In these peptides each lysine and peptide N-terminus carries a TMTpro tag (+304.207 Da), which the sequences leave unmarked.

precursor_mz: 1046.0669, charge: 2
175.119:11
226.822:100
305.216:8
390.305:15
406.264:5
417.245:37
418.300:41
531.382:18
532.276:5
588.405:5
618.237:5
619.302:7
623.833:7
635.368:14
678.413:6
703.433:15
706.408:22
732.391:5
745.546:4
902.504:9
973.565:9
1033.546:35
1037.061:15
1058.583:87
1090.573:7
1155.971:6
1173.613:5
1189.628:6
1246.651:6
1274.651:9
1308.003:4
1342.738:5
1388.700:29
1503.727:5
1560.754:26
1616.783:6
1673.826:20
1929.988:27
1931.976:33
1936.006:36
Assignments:
175.12: y(1)
305.22: whole tag
390.31: a(1)
417.25: y(3)
418.30: b(1)
531.38: b(2)
532.28: y(4)
588.41: b(3)
619.30: y(5)
703.43: b(4)
732.39: y(6)
902.50: y(8)
1033.55: b(7)
1037.06: parent-18^2+
1058.58: y(10)
1090.57: b(8)
1173.61: y(11)
1189.63: b(9)
1246.65: b(10)
1274.65: y(12)
1342.74: b(11)-17
1388.70: y(13)
1503.73: y(14)
1560.75: y(15)
1673.83: y(16)
Candidates:
#1 LLGDNTDGVGLLSDLER - almost certain, 99%
Molecular formula: C83[13C]7H152N22[15N]2O32; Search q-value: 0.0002; Neutral mass: 2090.119 Da; Order not shown by the fragments: L15-E16

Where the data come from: The proteins were cleaved with trypsin. What were the spectra measured on? Orbitrap Fusion Lumos.